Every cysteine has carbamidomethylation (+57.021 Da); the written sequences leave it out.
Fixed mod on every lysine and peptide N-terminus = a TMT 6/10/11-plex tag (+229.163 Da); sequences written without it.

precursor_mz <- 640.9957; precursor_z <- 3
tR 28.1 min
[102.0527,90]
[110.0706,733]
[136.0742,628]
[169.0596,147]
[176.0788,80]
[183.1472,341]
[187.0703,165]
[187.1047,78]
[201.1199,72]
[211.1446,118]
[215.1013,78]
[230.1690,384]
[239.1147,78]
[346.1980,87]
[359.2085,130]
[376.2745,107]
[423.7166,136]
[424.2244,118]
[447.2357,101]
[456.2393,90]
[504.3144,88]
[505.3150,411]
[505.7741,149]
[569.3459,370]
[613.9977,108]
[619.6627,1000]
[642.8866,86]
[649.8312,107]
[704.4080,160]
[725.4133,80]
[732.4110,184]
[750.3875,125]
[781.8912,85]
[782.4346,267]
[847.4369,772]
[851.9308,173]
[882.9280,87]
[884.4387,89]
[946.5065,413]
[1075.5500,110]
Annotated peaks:
mz,ion
110.0706,H immonium
136.0742,Y immonium
169.0596,int EG-H2O
183.1472,int PI-CO
187.0703,int EG
211.1446,int PI
215.1013,int DV
230.1690,intact tag
359.2085,b1
376.2745,y1
423.7166,y5 2+
505.3150,y2
569.3459,b3
619.6627,p-CH4SO 3+
725.4133,y4-CH4SO
732.4110,b4
781.8912,y11 2+
782.4346,y5-CH4SO
847.4369,b5
946.5065,b6
1075.5500,b7
Suggested sequence: EPIYDVEGM(ox)HEK
Estimated probability: 0.99
Alternative assignments: none
Mods: oxidation on M9
Monoisotopic mass: 1919.9705 Da
Precursor mass error: -2.7 ppm
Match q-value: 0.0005
Protein: Uncharacterized protein (HaLaN_23512, A0A6A0A4G2)
Position in protein: 72-83
Precursor neutral mass: 1919.965 Da
Residues the ladder does not order: P2-I3, G8-H10

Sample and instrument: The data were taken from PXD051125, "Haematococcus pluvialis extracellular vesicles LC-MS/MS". EVs isolated from culture medium; proteins extracted with an exosome protein kit, reduced with DTT, alkylated with iodoacetamide, trypsin digested, C18 desalted, TMT labelled, HPLC fractionated, LC-MS/MS, MaxQuant. The sample: organism: Haematococcus pluvialis; material: extracellular vesicles from culture medium; treatment: high light (350 µmol/m2/s) and sodium acetate (45 mM) stress; extract: exosome protein extraction kit, tryptic peptides; method: TMT labelling, HPLC fractionation, LC-MS/MS. Proteins were cut into peptides with trypsin.